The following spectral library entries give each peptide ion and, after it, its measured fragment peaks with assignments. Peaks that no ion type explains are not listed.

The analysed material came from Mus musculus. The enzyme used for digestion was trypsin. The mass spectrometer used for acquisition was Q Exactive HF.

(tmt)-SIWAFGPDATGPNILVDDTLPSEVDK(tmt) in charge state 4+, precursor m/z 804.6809
[102.056] 55 = immonium E
[120.081] 413 = immonium F
[155.082] 121 = int. GP
[157.097] 131 = int. PS-CO
[167.082] 184 = int. PS-H2O
[184.109] 61 = int. PN-CO
[185.092] 189 = int. PS
[199.072] 48 = int. DT-H2O
[212.104] 337 = int. PN
[213.088] 249 = int. PD
[217.083] 88 = int. DT
[230.171] 515 = tag ion
[269.125] 129 = int. GPN
[270.109] 303 = int. GPD
[284.124] 77 = int. PDA
[296.125] 166 = int. PSE-H2O
[314.099] 115 = int. DDT-H2O
[314.135] 143 = int. PSE
[317.203] 184 = b1
[325.187] 200 = int. PNI
[332.109] 81 = int. DDT
[341.146] 56 = int. GPDA
[370.172] 45 = int. TGPN
[376.276] 962 = y1
[382.209] 81 = int. GPNI
[402.292] 120 = a2
[417.177] 63 = int. FGPD
[430.287] 408 = b2
[438.272] 61 = int. PNIL
[452.254] 155 = y6^2+
[491.304] 608 = y2
[588.373] 91 = a3
[590.372] 411 = y3
[616.367] 513 = b3
[659.411] 99 = a4
[687.404] 1000 = b4
[701.406] 46 = y4-H2O
[719.416] 206 = y4
[806.447] 328 = y5
[834.473] 562 = b5
[885.489] 83 = y6-H2O
[891.495] 411 = b6
[903.501] 852 = y6
[1103.574] 166 = b8
[1174.612] 106 = b9
[1275.660] 92 = b10
[1332.680] 62 = b11
Probability: 99%